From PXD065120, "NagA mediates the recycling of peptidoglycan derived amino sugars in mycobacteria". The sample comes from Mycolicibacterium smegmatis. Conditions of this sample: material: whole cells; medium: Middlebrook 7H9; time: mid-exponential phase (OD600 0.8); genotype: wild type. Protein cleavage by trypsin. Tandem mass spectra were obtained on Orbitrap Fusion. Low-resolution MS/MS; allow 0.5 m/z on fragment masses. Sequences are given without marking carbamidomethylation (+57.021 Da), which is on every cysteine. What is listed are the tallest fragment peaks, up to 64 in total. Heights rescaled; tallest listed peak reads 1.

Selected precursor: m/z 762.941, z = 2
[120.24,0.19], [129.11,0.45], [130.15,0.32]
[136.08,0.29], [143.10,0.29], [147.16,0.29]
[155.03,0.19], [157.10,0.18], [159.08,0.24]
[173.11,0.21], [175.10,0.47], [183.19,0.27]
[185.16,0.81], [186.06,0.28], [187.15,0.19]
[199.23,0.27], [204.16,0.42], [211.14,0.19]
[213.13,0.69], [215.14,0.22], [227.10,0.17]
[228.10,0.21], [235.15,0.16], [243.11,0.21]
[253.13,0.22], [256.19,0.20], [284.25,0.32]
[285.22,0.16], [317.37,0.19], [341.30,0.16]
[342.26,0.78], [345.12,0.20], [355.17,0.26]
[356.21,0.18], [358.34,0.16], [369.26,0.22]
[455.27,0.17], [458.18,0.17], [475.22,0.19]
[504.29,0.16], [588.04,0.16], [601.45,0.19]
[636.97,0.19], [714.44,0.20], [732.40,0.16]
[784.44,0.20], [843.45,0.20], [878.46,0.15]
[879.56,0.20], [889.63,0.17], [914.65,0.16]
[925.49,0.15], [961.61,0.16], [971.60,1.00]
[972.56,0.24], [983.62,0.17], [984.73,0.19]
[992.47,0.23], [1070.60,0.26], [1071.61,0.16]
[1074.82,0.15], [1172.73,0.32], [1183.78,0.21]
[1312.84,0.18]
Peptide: VIELVGAELANQLR
Probability correct: 0.99
Molecular formula: C67H117N19O21
Calculated mass: 1523.8671 Da
Share of listed intensity explained: 36%
Protein match: Phosphoribosylaminoimidazole-succinocarboxamide synthase (purC, A0R4I0)
Residues: 164-177
Protein's organism: Mycolicibacterium smegmatis
Observed mass: 1523.867 Da
Order taken from the database: V1-I2, A10-L13
Ion assignments:
  175.10 y1
  601.45 y5
  714.44 y6
  843.45 y7
  914.65 y8
  971.60 y9
  1070.60 y10
  1183.78 y11
  1312.84 y12
  213.13 b2
  342.26 b3
  455.27 b4
  157.10 y1-H2O
  185.16 a2
  972.56 y9 isotope
  1071.61 y10 isotope